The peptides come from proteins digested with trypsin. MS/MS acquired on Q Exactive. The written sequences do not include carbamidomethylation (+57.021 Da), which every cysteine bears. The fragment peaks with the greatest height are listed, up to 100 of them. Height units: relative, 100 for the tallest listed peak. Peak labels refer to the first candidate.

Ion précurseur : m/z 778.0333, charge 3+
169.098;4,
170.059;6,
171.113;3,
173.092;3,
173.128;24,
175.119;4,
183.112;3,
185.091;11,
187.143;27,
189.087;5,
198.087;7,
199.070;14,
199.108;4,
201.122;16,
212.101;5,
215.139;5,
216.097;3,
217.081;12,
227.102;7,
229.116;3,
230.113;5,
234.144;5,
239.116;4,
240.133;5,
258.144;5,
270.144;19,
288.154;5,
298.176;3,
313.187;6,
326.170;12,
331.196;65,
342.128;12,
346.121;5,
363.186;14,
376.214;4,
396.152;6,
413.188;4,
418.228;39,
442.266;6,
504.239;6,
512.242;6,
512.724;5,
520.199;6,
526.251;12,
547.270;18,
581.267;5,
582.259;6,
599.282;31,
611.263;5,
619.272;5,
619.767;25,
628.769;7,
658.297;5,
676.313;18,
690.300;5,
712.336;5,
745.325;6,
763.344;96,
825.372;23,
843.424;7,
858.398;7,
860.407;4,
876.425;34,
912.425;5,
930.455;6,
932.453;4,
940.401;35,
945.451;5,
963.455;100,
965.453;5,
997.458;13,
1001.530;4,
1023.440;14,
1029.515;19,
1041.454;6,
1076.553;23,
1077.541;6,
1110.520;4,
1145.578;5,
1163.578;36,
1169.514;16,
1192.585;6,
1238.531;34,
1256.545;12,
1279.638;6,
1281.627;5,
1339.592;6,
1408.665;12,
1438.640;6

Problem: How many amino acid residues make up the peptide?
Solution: Residues: 21.

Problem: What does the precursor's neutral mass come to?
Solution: By the relation M = (m/z − 1.00728) × 3, M is 2331.078 Da.

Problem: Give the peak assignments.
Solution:
173.128,int(SL-CO)
183.112,int(SL-H2O)
185.091,int(SP)
189.087,int(DT-CO)
198.087,int(QS-H2O)
199.070,int(DT-H2O)
199.108,int(PE-CO)
201.122,int(SL)
212.101,int(TQ-H2O)
216.097,int(QS)
217.081,int(DT)
227.102,int(PE)
229.116,int(EV)
230.113,int(TQ)
234.144,y2
270.144,int(SLS-H2O)
288.154,int(SLS)
313.187,y3-H2O
326.170,int(PEV)
331.196,y3
342.128,int(PED)
346.121,int(EDT)
413.188,b3
418.228,y4
512.242,b4
547.270,y5
581.267,b5-H2O
599.282,b5
658.297,y6-H2O
676.313,y6
745.325,y7-H2O
763.344,y7
825.372,b7
858.398,y16-H2O(2+)
876.425,y8
940.401,b8
945.451,y9-H2O
963.455,y9
1023.440,b9-H2O
1041.454,b9
1076.553,y10
1145.578,y11-H2O
1163.578,y11
1169.514,b10
1238.531,b11-H2O
1256.545,b11
1438.640,b13-H2O

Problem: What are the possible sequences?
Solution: WPEVSPEDTQSLSLSEESPSK, probability 99%

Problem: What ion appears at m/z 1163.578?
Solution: The signal at m/z 1163.578 is annotated y11: the last 11 residues (SLSLSEESPSK), charge 1+.